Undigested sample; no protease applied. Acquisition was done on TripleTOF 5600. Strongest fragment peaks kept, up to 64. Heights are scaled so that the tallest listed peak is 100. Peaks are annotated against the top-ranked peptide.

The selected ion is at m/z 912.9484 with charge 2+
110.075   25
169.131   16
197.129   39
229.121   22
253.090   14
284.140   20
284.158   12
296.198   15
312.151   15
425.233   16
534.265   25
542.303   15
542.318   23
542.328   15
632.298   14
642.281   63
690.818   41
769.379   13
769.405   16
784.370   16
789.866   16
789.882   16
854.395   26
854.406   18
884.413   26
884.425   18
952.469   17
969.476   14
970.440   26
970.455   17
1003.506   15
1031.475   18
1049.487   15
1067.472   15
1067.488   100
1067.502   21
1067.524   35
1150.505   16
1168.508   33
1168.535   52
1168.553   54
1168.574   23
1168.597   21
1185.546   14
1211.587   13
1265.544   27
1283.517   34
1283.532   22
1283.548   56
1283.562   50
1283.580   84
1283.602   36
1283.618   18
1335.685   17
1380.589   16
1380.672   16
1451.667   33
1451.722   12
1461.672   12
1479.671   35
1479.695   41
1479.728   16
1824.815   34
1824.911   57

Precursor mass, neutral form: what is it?
1823.882 Da, found by subtracting 1.00728 from the m/z and multiplying the difference by 2.

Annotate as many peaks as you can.
1283.580: b(10), 642.281: b(10)^2+, 1168.553: b(9), 1479.695: b(12), 690.818: b(11)^2+, 542.318: y(5), 229.121: y(2)-H2O, 854.406: b(14)^2+, 884.425: b(7), 1031.475: b(8), 769.405: b(6), 789.882: b(13)^2+, 296.198: PVV internal, 1461.672: b(12)-H2O

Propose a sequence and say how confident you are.
DTPWLRDFHDPVVEV, confident, 99%

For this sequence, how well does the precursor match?
Calculation gives m/z 912.9494, hence an error of -1.1 ppm.

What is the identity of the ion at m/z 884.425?
The ion b(7) accounts for m/z 884.425: the first 7 residues (DTPWLRD), charge 1+.